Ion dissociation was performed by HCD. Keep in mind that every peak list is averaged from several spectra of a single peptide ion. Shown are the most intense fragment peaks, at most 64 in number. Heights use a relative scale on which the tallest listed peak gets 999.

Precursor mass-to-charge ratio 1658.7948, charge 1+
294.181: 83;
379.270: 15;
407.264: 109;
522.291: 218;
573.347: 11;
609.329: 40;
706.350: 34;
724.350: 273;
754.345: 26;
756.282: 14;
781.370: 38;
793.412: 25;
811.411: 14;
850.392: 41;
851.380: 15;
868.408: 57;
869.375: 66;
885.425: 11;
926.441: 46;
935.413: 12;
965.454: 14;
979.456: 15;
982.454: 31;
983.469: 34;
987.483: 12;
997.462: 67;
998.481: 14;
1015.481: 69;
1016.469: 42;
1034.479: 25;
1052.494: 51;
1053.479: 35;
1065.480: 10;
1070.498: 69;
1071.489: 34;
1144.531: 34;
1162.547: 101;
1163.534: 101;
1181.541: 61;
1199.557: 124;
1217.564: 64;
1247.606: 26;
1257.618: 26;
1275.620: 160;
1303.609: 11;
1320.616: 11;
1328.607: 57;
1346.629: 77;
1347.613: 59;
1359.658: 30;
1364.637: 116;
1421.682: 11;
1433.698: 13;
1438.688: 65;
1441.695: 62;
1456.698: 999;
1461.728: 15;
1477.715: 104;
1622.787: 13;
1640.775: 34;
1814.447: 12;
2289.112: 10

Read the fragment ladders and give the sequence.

Precursor m/z = 1658.7948, charge = 1+, neutral mass = 1657.788 Da.

y ions, from the C-terminus, starting at water plus a proton (19.018):
y 935.413: +916.395 = a gap of unknown composition
y 1163.534: +228.121 = a gap that may be D + L/I, or E + V (this step gives no order)
y 1359.658: +196.124 = a gap that may be P + V (this step gives no order)
y 1456.698: +97.040 = P
Last y ion to MH+: 202.10 = a gap that may be A + M, or C + V, or T + T (this step gives no order)

b-ion ladder, read starting at the N-terminus, from a single proton (1.007):
b 811.411: +810.404 = a gap of unknown composition
b 926.441: +115.030 = D
b 983.469: +57.028 = G
b 1070.498: +87.029 = S
b 1217.564: +147.066 = F
b 1364.637: +147.073 = F
b 1477.715: +113.078 = L/I
From the end of the b ladder to the whole peptide (MH+, less water): 163.07 = Y

From b 811.411, y 935.413 and the neutral mass: 87.02 = S

Sequence with mass gaps: <202.10>P<196.124><228.121>SDGSFFLY. Mass does not tell L from I, so L stands for either.

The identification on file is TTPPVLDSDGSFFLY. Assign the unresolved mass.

TT weighs 202.095, for the gap of 202.10.
PV weighs 196.121, for the gap of 196.124.
LD weighs 228.111, for the gap of 228.121.
Its calculated mass is 1657.788 Da, and the precursor gives 1657.788.

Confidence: 0.99
Peaks accounted for:
y8	935.41
y10	1163.53
y12	1359.66
y13	1456.70
b8	811.41
b9	926.44
b10	983.47
b11	1070.50
b12	1217.56
b13	1364.64
b14	1477.72
y13-H2O	1438.69
b8-H2O	793.41
b10-H2O	965.45
b11-H2O	1052.49
b12-H2O	1199.56
b13-H2O	1346.63
precursor-H2O	1640.78
int(PPV)	294.18
int(PPVL)	407.26
int(PPVLD)	522.29
int(PPVLDS)	609.33
b11 isotope	1071.49
b13-H2O isotope	1347.61